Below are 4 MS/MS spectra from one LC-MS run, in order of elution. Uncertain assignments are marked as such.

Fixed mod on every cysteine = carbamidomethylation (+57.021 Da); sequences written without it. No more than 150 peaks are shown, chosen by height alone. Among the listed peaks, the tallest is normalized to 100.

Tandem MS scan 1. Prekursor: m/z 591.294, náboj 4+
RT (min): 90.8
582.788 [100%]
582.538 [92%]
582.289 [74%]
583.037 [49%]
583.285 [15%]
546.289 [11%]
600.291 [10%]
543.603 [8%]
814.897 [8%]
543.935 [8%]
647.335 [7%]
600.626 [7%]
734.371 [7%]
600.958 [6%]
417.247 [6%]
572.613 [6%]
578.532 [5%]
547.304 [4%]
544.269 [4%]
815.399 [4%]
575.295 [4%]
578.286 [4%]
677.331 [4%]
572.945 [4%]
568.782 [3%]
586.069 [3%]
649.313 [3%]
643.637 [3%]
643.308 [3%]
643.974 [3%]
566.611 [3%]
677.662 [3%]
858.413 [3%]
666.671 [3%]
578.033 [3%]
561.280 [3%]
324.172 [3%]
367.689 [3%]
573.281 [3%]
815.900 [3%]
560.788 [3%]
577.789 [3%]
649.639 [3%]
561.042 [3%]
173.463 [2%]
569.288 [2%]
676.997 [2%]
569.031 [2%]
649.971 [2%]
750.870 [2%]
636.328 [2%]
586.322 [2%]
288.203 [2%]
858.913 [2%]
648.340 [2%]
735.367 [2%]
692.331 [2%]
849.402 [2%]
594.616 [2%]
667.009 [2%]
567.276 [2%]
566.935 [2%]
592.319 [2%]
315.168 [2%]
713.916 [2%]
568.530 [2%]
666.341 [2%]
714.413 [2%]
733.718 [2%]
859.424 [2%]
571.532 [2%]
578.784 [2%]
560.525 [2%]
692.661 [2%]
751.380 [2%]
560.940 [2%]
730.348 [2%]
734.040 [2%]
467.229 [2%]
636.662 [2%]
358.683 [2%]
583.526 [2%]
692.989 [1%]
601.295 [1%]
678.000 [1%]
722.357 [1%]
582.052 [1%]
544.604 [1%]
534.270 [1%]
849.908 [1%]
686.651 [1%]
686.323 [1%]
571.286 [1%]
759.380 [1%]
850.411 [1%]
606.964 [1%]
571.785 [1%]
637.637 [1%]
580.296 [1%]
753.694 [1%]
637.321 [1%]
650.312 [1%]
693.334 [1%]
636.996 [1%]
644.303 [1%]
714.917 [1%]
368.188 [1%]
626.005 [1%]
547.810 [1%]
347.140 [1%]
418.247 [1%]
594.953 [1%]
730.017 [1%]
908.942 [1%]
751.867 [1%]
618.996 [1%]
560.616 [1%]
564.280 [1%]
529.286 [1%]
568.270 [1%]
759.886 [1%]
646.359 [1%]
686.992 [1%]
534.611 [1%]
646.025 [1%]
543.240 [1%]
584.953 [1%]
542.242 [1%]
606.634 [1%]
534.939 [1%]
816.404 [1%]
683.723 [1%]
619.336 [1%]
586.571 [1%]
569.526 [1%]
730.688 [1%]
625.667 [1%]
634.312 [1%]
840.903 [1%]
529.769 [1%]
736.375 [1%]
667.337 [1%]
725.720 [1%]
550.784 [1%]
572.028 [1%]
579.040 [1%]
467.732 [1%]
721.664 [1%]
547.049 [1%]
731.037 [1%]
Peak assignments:
m/z 288.203: y2 +IR
m/z 417.247: y3 +E
m/z 546.289: y4 +E
m/z 647.335: y5 +T
m/z 324.172: y5^2+
m/z 734.371: y6 +S
m/z 367.689: y6^2+
m/z 582.289: y10^2+
m/z 634.312: y16^3+
m/z 600.291: b10^2+
m/z 722.357: b12^2+ +ML
m/z 750.870: b13^2+ +G
m/z 814.897: b14^2+ +Q
m/z 543.603: b14^3+
m/z 858.413: b15^2+ +S
m/z 572.613: b15^3+
m/z 908.942: b16^2+ +T
m/z 649.313: b17^3+ +E
m/z 692.331: b18^3+ +E
m/z 730.017: b19^3+ +I
m/z 315.168: y5-H2O^2+
m/z 358.683: y6-H2O^2+
m/z 849.402: b15-H2O^2+
m/z 467.229: internal-EVHT
m/z 368.188: y6^2+ isotope
m/z 418.247: y3 isotope
m/z 543.935: b14^3+ isotope
m/z 544.269: b14^3+ 2nd isotope
m/z 544.604: b14^3+ 3rd isotope
m/z 572.945: b15^3+ isotope
m/z 573.281: b15^3+ 2nd isotope
m/z 582.788: y10^2+ isotope
m/z 583.285: y10^2+ 2nd isotope
m/z 648.340: y5 isotope
m/z 692.661: b18^3+ isotope
m/z 730.348: b19^3+ isotope
m/z 730.688: b19^3+ 2nd isotope
m/z 815.399: b14^2+ isotope
m/z 815.900: b14^2+ 2nd isotope
m/z 816.404: b14^2+ 3rd isotope
m/z 849.908: b15-H2O^2+ isotope
m/z 850.411: b15-H2O^2+ 2nd isotope
m/z 858.913: b15^2+ isotope
Match: LGQYRN[Deamidated]EVHTMLGQSTEEIR
Est. probability: 0.70
Close rivals: LGQ[Deamidated]YRNEVHTMLGQSTEEIR (0.10); none of these (0.20)
Too few site-determining ions to place the modification firmly.

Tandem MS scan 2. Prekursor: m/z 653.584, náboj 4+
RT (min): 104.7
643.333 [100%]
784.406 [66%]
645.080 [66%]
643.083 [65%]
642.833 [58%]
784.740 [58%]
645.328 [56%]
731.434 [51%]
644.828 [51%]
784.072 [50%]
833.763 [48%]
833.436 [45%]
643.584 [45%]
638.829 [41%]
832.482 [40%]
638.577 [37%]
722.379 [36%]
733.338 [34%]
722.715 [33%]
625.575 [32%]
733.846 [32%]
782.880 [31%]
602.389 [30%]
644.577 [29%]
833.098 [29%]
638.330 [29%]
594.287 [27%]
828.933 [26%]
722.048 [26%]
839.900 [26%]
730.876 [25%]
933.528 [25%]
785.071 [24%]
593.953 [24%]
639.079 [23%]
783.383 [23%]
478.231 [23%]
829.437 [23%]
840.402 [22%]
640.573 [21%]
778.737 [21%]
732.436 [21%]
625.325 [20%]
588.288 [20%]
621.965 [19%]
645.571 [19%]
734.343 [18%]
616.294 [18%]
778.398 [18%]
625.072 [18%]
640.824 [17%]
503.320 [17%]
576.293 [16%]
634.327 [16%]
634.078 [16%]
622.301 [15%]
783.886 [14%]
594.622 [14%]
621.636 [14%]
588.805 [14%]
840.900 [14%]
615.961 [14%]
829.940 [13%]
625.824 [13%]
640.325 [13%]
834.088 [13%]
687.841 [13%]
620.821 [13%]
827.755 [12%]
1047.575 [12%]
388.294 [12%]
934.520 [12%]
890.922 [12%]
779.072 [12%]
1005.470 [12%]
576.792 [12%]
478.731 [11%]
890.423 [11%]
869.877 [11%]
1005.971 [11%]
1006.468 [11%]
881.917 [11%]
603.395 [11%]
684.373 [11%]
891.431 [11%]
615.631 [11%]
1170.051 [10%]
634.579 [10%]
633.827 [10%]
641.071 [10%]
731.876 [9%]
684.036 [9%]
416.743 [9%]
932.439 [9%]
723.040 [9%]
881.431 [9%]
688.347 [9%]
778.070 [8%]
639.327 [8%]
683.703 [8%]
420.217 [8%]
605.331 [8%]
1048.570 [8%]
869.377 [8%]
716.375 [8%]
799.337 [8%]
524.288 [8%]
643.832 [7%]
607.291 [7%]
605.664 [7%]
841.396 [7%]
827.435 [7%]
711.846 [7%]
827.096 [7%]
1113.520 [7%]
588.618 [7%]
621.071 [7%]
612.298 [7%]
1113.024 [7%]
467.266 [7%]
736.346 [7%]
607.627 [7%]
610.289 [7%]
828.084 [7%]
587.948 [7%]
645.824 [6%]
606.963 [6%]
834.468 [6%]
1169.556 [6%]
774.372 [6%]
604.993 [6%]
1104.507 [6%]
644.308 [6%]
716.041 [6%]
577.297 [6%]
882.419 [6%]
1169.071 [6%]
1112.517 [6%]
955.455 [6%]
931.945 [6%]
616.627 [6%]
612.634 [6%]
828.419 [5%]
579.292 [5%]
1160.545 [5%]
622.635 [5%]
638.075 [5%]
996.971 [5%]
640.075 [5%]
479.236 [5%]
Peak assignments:
m/z 388.294: y3 +IKK
m/z 503.320: y4 +D
m/z 602.389: y5 +V
m/z 731.434: y6 +E
m/z 832.482: y7 +T
m/z 416.743: y7^2+
m/z 933.528: y8 +T
m/z 467.266: y8^2+
m/z 1047.575: y9 +N
m/z 524.288: y9^2+
m/z 730.876: y13^2+
m/z 828.933: y15^2+ +PV
m/z 604.993: y16^3+ +R
m/z 683.703: y18^3+ +VH
m/z 722.048: y19^3+ +D
m/z 784.072: y20^3+ +W
m/z 833.098: y21^3+ +F
m/z 625.072: y21^4+
m/z 955.455: b7
m/z 478.231: b7^2+
m/z 576.293: b9^2+ +PV
m/z 733.338: b12^2+ +PGC
m/z 782.880: b13^2+ +V
m/z 839.900: b14^2+ +N
m/z 890.423: b15^2+ +T
m/z 593.953: b15^3+
m/z 1005.470: b17^2+ +TE
m/z 1112.517: b19^2+ +VD
m/z 1169.071: b20^2+ +I
m/z 645.328: y11-NH3^2+
m/z 774.372: b13-NH3^2+
m/z 881.917: b15-NH3^2+
m/z 931.945: b16-H2O^2+
m/z 932.439: b16-NH3^2+
m/z 1160.545: b20-NH3^2+
m/z 478.731: b7^2+ isotope
m/z 479.236: b7^2+ 2nd isotope
m/z 576.792: b9^2+ isotope
m/z 577.297: b9^2+ 2nd isotope
m/z 594.287: b15^3+ isotope
m/z 594.622: b15^3+ 2nd isotope
m/z 603.395: y5 isotope
m/z 605.331: y16^3+ isotope
m/z 605.664: y16^3+ 2nd isotope
m/z 625.325: y21^4+ isotope
m/z 625.575: y21^4+ 2nd isotope
m/z 625.824: y21^4+ 3rd isotope
m/z 645.824: y11-NH3^2+ isotope
m/z 684.036: y18^3+ isotope
m/z 684.373: y18^3+ 2nd isotope
m/z 722.379: y19^3+ isotope
m/z 722.715: y19^3+ 2nd isotope
m/z 732.436: y6 isotope
m/z 733.846: b12^2+ isotope
m/z 734.343: b12^2+ 2nd isotope
m/z 783.383: b13^2+ isotope
m/z 783.886: b13^2+ 2nd isotope
m/z 784.406: y20^3+ isotope
m/z 784.740: y20^3+ 2nd isotope
m/z 785.071: y20^3+ 3rd isotope
m/z 829.437: y15^2+ isotope
m/z 829.940: y15^2+ 2nd isotope
m/z 833.436: y21^3+ isotope
m/z 840.402: b14^2+ isotope
m/z 840.900: b14^2+ 2nd isotope
m/z 841.396: b14^2+ 3rd isotope
m/z 882.419: b15-NH3^2+ isotope
m/z 890.922: b15^2+ isotope
m/z 891.431: b15^2+ 2nd isotope
m/z 1005.971: b17^2+ isotope
m/z 1006.468: b17^2+ 2nd isotope
m/z 1048.570: y9 isotope
m/z 1113.024: b19^2+ isotope
m/z 1113.520: b19^2+ 2nd isotope
Match: [Carbamyl]-AFWDVHRPVPGCVNTTEVDIKK
Est. probability: 0.65
Close rivals: none of these (0.35)

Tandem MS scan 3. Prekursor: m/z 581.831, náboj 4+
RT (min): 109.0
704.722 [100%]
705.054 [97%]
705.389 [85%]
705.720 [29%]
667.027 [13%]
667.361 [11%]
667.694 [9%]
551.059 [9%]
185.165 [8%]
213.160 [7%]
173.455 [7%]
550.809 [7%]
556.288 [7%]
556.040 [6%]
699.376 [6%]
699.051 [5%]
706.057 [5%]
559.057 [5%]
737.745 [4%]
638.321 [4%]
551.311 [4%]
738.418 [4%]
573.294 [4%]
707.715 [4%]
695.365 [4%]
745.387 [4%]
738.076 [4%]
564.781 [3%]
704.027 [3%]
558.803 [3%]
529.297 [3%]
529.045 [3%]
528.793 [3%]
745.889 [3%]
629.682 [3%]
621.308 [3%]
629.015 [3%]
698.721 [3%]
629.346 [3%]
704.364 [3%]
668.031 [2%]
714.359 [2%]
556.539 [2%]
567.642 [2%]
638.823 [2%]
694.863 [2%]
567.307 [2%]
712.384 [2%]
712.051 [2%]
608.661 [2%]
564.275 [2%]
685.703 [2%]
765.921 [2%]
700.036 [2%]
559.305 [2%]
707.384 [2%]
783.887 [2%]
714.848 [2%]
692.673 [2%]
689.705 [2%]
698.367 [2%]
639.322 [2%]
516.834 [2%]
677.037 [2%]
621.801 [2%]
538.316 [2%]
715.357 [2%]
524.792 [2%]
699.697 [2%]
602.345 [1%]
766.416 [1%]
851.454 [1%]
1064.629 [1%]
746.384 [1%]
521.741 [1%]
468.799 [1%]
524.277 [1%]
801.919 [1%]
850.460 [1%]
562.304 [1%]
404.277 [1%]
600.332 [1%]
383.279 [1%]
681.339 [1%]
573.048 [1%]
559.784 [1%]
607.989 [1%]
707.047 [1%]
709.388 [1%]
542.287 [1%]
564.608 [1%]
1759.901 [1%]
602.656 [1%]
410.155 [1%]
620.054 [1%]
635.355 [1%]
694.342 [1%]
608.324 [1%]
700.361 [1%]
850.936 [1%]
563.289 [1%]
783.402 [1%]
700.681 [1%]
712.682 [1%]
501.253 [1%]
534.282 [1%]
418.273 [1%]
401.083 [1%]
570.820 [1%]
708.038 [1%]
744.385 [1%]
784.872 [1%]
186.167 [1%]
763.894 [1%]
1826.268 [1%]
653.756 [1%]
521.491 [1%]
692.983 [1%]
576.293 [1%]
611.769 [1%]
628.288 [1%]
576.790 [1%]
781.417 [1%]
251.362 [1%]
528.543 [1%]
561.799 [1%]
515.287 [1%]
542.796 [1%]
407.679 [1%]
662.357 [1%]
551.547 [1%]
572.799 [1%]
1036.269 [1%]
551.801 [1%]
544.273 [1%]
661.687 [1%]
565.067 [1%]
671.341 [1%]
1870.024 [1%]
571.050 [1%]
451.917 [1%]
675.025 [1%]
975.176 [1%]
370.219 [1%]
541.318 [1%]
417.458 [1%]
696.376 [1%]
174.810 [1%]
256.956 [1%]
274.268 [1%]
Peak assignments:
m/z 600.332: y5
m/z 638.321: y10^2+
m/z 694.863: y11^2+ +I
m/z 745.387: y12^2+ +T
m/z 850.460: y14^2+ +PI
m/z 567.307: y14^3+
m/z 629.015: y16^3+ +GK
m/z 667.027: y17^3+ +N
m/z 704.722: y18^3+ +I
m/z 528.793: y18^4+
m/z 737.745: y19^3+ +V
m/z 213.160: b2 +LV
m/z 418.273: b8^2+
m/z 468.799: b9^2+ +T
m/z 185.165: a2
m/z 186.167: a2 isotope
m/z 529.045: y18^4+ isotope
m/z 529.297: y18^4+ 2nd isotope
m/z 567.642: y14^3+ isotope
m/z 629.346: y16^3+ isotope
m/z 629.682: y16^3+ 2nd isotope
m/z 638.823: y10^2+ isotope
m/z 639.322: y10^2+ 2nd isotope
m/z 667.361: y17^3+ isotope
m/z 667.694: y17^3+ 2nd isotope
m/z 668.031: y17^3+ 3rd isotope
m/z 705.054: y18^3+ isotope
m/z 705.389: y18^3+ 2nd isotope
m/z 705.720: y18^3+ 3rd isotope
m/z 738.076: y19^3+ isotope
m/z 745.889: y12^2+ isotope
m/z 746.384: y12^2+ 2nd isotope
Match: LVINGKPITIFQERDPT[Formyl]NIK
Est. probability: 0.85
Close rivals: none of these (0.15)

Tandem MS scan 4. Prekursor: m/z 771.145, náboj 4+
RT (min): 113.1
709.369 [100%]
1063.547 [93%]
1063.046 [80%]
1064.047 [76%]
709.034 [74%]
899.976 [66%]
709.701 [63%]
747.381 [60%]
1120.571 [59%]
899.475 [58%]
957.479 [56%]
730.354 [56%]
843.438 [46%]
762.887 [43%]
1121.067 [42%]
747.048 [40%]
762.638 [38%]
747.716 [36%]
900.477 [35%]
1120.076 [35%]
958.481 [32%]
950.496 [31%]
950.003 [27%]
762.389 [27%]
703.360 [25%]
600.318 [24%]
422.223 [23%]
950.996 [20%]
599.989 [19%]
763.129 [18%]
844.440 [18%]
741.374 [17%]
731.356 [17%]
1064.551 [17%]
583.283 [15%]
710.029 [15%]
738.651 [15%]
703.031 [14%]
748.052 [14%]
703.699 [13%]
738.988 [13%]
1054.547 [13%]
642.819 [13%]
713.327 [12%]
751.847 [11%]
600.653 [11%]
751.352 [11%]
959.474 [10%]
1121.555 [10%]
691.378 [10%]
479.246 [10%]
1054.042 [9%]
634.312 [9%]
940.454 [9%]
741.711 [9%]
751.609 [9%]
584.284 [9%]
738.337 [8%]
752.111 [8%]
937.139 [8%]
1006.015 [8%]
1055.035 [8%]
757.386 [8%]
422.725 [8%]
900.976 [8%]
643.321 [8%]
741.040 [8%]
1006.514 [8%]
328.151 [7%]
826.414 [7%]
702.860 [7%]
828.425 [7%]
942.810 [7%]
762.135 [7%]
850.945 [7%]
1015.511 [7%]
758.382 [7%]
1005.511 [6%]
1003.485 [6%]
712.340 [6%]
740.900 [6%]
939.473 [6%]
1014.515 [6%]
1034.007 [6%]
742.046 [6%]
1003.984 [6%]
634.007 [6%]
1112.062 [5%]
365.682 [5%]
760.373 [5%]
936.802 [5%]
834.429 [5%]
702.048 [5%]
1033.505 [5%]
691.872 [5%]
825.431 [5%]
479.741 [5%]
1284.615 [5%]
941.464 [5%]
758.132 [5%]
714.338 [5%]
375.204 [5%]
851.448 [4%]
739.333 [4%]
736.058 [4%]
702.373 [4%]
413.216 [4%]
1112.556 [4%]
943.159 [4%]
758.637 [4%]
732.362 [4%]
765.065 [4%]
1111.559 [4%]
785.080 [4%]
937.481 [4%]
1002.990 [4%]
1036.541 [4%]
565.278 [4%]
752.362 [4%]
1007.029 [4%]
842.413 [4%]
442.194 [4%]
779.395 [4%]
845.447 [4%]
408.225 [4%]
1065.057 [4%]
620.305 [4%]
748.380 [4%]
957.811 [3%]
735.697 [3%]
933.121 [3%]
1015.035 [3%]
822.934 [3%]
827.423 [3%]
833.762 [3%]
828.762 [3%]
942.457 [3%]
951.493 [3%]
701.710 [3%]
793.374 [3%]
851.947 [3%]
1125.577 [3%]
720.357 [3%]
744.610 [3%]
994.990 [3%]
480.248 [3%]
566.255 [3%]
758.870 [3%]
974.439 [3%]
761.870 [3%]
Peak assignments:
m/z 691.378: y12^2+
m/z 740.900: y13^2+ +V
m/z 850.945: y15^2+ +GY
m/z 899.475: y16^2+ +P
m/z 599.989: y16^3+
m/z 950.003: y17^2+ +T
m/z 1014.515: y18^2+ +E
m/z 1063.046: y19^2+ +P
m/z 709.034: y19^3+
m/z 1120.076: y20^2+ +N
m/z 747.048: y20^3+
m/z 833.762: y22^3+ +FI
m/z 583.283: b5
m/z 730.354: b6 +F
m/z 843.438: b7 +I
m/z 957.479: b8 +N
m/z 1284.615: b11 +PET
m/z 1005.511: y18-H2O^2+
m/z 1054.042: y19-H2O^2+
m/z 1111.559: y20-NH3^2+
m/z 565.278: b5-H2O
m/z 566.255: b5-NH3
m/z 712.340: b6-H2O
m/z 713.327: b6-NH3
m/z 825.431: b7-H2O
m/z 826.414: b7-NH3
m/z 939.473: b8-H2O
m/z 940.454: b8-NH3
m/z 1036.541: b9-H2O
m/z 328.151: internal-PET
m/z 375.204: internal-FIN
m/z 442.194: internal-NPET
m/z 584.284: b5 isotope
m/z 709.369: y19^3+ isotope
m/z 709.701: y19^3+ 2nd isotope
m/z 731.356: b6 isotope
m/z 732.362: b6 2nd isotope
m/z 747.381: y20^3+ isotope
m/z 747.716: y20^3+ 2nd isotope
m/z 748.052: y20^3+ 3rd isotope
m/z 827.423: b7-NH3 isotope
m/z 844.440: b7 isotope
m/z 845.447: b7 2nd isotope
m/z 851.448: y15^2+ isotope
m/z 851.947: y15^2+ 2nd isotope
m/z 899.976: y16^2+ isotope
m/z 900.477: y16^2+ 2nd isotope
m/z 900.976: y16^2+ 3rd isotope
m/z 941.464: b8-NH3 isotope
m/z 958.481: b8 isotope
m/z 1006.015: y18-H2O^2+ isotope
m/z 1006.514: y18-H2O^2+ 2nd isotope
m/z 1054.547: y19-H2O^2+ isotope
m/z 1063.547: y19^2+ isotope
m/z 1064.047: y19^2+ 2nd isotope
m/z 1064.551: y19^2+ 3rd isotope
m/z 1112.062: y20-NH3^2+ isotope
m/z 1112.556: y20-NH3^2+ 2nd isotope
m/z 1120.571: y20^2+ isotope
m/z 1121.067: y20^2+ 2nd isotope
Match: QQPTQFINPETPGYVGFANLPN[Deamidated]QVHRK
Est. probability: 0.40
Close rivals: QQPTQFINPETPGYVGFAN[Deamidated]LPNQVHRK (0.35); QQPTQFINPETPGYVGFANLPNQ[Deamidated]VHRK (0.05); none of these (0.20)
Too few site-determining ions to place the modification firmly.

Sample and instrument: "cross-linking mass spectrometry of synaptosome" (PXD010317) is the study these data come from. The sample derives from Mus musculus. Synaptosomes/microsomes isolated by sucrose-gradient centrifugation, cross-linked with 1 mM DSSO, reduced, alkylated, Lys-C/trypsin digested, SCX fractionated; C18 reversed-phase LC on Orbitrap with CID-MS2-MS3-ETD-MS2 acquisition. Experimental condition: run type: fraction series; strain: C57BL/6; material: cerebellum; extract: synaptosome fraction; treatment: DSSO cross-linking; fraction: SCX fraction 18. Protease used: trypsin. Mass spectrometer: LTQ Orbitrap Elite. Fragmentation method: CID.